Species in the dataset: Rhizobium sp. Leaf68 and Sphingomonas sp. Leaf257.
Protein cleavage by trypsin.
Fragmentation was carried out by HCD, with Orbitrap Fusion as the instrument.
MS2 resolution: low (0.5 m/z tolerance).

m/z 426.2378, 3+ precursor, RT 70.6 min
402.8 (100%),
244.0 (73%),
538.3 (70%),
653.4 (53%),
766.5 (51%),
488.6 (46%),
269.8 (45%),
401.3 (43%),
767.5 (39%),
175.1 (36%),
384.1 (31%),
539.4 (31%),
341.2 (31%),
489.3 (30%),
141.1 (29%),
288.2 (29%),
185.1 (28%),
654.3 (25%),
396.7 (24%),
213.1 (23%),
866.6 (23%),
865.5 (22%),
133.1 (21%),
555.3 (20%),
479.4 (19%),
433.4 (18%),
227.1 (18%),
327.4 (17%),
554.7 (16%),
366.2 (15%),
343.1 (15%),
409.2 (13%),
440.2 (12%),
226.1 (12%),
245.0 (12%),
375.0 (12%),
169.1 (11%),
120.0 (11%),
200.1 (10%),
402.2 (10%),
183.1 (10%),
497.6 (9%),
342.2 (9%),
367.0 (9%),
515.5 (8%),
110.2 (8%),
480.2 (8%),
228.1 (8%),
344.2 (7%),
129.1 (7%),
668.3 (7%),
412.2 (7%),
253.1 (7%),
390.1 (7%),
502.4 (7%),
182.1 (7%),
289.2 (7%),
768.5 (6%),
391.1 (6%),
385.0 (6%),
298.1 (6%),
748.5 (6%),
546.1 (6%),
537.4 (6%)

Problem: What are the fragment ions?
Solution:
mz,ion
175.1,y1
288.2,y2
401.3,y3
538.3,y4
269.8,y4 2+
653.4,y5
327.4,y5 2+
766.5,y6
384.1,y6 2+
865.5,y7
433.4,y7 2+
497.6,y8 2+
554.7,y9 2+
402.8,y10 3+
169.1,b2
412.2,b4
748.5,y6-H2O
141.1,a2
110.2,imm H
402.2,y3 isotope
539.4,y4 isotope
654.3,y5 isotope

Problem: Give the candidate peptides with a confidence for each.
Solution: APDQVLDHLLR, probability 99%